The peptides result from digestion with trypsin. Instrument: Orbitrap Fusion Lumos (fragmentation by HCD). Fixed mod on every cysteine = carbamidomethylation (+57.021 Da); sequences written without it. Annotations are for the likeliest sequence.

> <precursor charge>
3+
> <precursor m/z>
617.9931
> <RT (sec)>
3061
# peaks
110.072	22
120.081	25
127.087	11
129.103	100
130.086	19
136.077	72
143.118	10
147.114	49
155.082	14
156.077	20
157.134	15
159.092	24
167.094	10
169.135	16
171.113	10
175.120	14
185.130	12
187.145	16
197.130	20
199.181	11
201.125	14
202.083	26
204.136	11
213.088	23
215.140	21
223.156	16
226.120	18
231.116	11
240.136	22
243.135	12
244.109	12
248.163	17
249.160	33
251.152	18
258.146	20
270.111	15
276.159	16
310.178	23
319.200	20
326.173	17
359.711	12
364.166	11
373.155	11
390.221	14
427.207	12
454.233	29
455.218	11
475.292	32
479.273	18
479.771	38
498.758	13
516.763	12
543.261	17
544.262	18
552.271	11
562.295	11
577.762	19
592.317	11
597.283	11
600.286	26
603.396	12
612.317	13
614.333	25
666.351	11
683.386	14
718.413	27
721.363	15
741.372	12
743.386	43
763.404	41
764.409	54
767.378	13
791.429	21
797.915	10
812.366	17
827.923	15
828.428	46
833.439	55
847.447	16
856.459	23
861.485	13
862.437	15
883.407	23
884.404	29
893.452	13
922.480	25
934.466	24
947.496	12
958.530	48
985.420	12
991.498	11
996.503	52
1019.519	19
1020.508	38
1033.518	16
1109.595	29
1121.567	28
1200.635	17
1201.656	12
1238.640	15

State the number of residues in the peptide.
Residue count: 16.

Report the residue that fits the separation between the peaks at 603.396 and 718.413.
The peaks are 115.017 apart, matching aspartate (D) with residue mass 115.027.

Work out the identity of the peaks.
y(1)-18 129.103
y(1)-17 130.086
imm Y 136.077
y(1) 147.114
imm W 159.092
y(4)-17^2 201.125
b(2)-18 240.136
y(2) 248.163
b(2) 258.146
y(3) 319.200
y(7)^2 359.711
int. GWE 373.155
y(5) 475.292
y(9)^2 498.758
y(6) 603.396
prec-17^3 612.317
b(5) 614.333
y(7) 718.413
y(13)^2 741.372
b(6) 743.386
b(13)^2 767.378
y(14)^2 797.915
y(8) 833.439
b(7) 856.459
y(15)^2 862.437
y(9) 996.503
b(8) 1019.519
y(10) 1109.595
y(11) 1238.640

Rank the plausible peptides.
KELGWELYDDKGVATK
P(correct): 99%

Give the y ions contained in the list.
y1, y2, y3, y5, y6, y7, y8, y9, y10, y11, y13, y14 and y15.

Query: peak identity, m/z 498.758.
The peak at m/z 498.758 belongs to y(9)^2, i.e. the last 9 residues (YDDKGVATK), charge 2+.

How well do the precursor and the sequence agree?
The expected m/z is 617.9878, making the error +8.7 ppm.

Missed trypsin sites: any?
It contains 2, located after K1 and K11.